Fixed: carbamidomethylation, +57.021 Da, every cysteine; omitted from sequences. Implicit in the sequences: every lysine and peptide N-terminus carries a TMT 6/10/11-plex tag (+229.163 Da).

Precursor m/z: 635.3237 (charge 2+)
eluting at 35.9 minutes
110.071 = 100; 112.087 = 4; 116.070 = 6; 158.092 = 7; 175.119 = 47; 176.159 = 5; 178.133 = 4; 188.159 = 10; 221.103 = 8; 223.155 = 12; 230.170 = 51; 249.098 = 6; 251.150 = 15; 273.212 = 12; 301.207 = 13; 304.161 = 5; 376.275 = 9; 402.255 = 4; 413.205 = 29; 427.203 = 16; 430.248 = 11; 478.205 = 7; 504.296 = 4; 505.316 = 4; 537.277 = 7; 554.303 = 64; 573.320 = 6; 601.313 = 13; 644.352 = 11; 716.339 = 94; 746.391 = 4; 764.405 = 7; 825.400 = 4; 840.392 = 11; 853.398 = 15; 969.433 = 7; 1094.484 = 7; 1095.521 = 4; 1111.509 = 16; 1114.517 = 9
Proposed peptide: AEGNDHIER [very strong]
Formula: C49[13C]4H85N16[15N]O19 | Calculated mass: 1268.6312 Da | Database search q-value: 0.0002 | Measured neutral mass: 1268.633 Da
Fragment matches:
110.071	Imm-H
716.339	b5
554.303	y4
230.170	intact tag
175.119	y1
427.203	b6^2
251.150	int(HI)
853.398	b6
601.313	b4
301.207	b1
273.212	a1
223.155	int(HI-CO)
430.248	b2
840.392	y7
158.092	y1-NH3
537.277	y4-NH3
969.433	y8
573.320	a4
304.161	y2
825.400	a6
112.087	Imm-R-NH3
1095.521	b8
402.255	a2

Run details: Sample source (organism): Homo sapiens. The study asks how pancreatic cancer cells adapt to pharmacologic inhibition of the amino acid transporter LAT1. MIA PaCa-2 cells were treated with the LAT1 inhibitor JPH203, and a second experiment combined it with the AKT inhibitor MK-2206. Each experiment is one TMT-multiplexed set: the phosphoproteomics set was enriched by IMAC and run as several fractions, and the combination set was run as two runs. Recorded for this sample: strain: MIA PaCa-2; material: cells. Protease: trypsin. The peptides were measured on Q Exactive.